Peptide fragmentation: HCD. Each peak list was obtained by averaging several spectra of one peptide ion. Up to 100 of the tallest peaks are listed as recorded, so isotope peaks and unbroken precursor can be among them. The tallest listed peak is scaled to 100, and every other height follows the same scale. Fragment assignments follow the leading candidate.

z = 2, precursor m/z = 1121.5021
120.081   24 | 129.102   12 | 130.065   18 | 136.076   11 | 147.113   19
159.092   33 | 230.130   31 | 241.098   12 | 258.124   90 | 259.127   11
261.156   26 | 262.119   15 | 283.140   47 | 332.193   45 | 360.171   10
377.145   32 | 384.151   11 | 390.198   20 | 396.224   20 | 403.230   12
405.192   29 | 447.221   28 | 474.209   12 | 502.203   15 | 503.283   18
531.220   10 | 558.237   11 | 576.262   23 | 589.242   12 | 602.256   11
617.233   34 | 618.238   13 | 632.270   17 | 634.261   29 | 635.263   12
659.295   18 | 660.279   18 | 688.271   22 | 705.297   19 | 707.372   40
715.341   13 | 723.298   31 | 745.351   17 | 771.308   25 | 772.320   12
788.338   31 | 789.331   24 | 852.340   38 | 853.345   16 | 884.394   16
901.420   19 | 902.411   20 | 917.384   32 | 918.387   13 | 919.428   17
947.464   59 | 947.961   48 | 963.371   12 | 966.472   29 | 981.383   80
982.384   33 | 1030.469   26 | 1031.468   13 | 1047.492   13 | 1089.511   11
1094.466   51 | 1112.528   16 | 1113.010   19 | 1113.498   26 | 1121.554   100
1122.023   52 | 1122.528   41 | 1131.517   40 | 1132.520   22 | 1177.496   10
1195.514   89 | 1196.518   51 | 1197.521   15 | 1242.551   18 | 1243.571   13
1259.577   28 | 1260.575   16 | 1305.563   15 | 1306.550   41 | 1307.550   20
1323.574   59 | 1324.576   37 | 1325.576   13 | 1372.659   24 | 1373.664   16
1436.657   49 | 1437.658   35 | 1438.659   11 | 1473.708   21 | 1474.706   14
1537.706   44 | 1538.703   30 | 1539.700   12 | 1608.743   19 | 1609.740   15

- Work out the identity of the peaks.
  147.113 is y(1), 332.193 is y(3), 447.221 is y(4), 576.262 is y(5), 723.298 is y(6), 852.340 is y(7), 981.383 is y(8), 1094.466 is y(9), 1195.514 is y(10), 1323.574 is y(11), 1436.657 is y(12), 1537.706 is y(13), 1608.743 is y(14), 258.124 is b(2), 405.192 is b(3), 634.261 is b(5), 705.297 is b(6), 919.428 is b(8), 1047.492 is b(9), 129.102 is y(1)-H2O, 659.295 is y(6)-CH4SO, 917.384 is y(8)-CH4SO, 963.371 is y(8)-H2O, 1177.496 is y(10)-H2O, 1259.577 is y(11)-CH4SO, 1305.563 is y(11)-H2O, 1306.550 is y(11)-NH3, 1473.708 is y(13)-CH4SO, 617.233 is b(5)-NH3, 688.271 is b(6)-NH3, 788.338 is b(7)-H2O, 901.420 is b(8)-H2O, 902.411 is b(8)-NH3, 1030.469 is b(9)-NH3, 1131.517 is b(10)-NH3, 1372.659 is b(12)-H2O, 230.130 is a(2), 1089.511 is prec-CH4SO^2, 262.119 is FN internal, 377.145 is FND internal, 120.081 is imm(F), 159.092 is imm(W), 259.127 is b(2)+i, 618.238 is b(5)-NH3+i, 635.263 is b(5)+i, 789.331 is b(7)-H2O+i, 853.345 is y(7)+i, 918.387 is y(8)-CH4SO+i, 982.384 is y(8)+i, 1031.468 is b(9)-NH3+i, 1132.520 is b(10)-NH3+i, 1196.518 is y(10)+i, 1197.521 is y(10)+2i, 1260.575 is y(11)-CH4SO+i, 1307.550 is y(11)-NH3+i, 1324.576 is y(11)+i, 1325.576 is y(11)+2i, 1373.664 is b(12)-H2O+i, 1437.658 is y(12)+i, 1438.659 is y(12)+2i, 1474.706 is y(13)-CH4SO+i, 1538.703 is y(13)+i, 1539.700 is y(13)+2i, 1609.740 is y(14)+i

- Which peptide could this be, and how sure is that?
  WAFNDATLQTIEEM(+15.99)EDGQK
Assignment confidence: very high, 99%
Next best: none found

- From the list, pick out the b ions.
  b2, b3, b5, b6, b8 and b9.